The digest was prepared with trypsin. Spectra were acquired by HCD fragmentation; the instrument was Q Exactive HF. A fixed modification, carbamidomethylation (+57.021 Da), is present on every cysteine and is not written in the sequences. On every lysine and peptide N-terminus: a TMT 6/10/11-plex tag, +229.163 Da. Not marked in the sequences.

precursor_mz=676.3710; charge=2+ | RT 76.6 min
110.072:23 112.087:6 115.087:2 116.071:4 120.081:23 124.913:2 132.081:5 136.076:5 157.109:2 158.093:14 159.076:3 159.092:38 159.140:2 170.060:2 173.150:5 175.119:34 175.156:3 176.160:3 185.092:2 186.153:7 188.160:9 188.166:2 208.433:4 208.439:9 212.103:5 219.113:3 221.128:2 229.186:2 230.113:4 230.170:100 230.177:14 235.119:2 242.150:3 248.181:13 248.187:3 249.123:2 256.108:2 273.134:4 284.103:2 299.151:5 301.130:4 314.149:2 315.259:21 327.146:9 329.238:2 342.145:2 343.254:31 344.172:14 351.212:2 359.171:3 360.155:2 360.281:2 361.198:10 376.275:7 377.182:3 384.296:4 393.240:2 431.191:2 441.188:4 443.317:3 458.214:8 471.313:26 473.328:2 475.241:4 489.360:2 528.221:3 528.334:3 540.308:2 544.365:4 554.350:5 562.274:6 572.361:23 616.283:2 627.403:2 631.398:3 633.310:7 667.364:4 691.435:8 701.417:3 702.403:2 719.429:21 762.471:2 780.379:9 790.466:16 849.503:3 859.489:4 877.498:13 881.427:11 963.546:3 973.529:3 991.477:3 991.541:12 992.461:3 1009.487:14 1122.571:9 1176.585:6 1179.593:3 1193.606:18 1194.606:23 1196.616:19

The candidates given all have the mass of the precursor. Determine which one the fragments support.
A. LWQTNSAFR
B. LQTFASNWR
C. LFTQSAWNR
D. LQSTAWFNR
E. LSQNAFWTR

B

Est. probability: 99%
Marked peaks: {"175.119": "y1", "361.198": "y2", "475.241": "y3", "562.274": "y4", "633.310": "y5", "780.379": "y6", "881.427": "y7", "1009.487": "y8", "343.254": "b1", "471.313": "b2", "572.361": "b3", "719.429": "b4", "790.466": "b5", "877.498": "b6", "991.541": "b7", "157.109": "y1-H2O", "158.093": "y1-NH3", "344.172": "y2-NH3", "458.214": "y3-NH3", "616.283": "y5-NH3", "991.477": "y8-H2O", "992.461": "y8-NH3", "554.350": "b3-H2O", "701.417": "b4-H2O", "702.403": "b4-NH3", "859.489": "b6-H2O", "973.529": "b7-H2O", "315.259": "a1", "443.317": "a2", "544.365": "a3", "691.435": "a4", "762.471": "a5", "849.503": "a6", "963.546": "a7", "667.364": "parent-H2O++", "159.076": "int. AS", "212.103": "int. QT-H2O", "219.113": "int. FA", "221.128": "int. TF-CO", "230.113": "int. QT", "249.123": "int. TF", "273.134": "int. NW-CO", "301.130": "int. NW", "359.171": "int. QTF-H2O", "377.182": "int. QTF", "112.087": "R-NH3 immonium", "120.081": "F immonium", "159.092": "W immonium", "230.170": "intact tag"}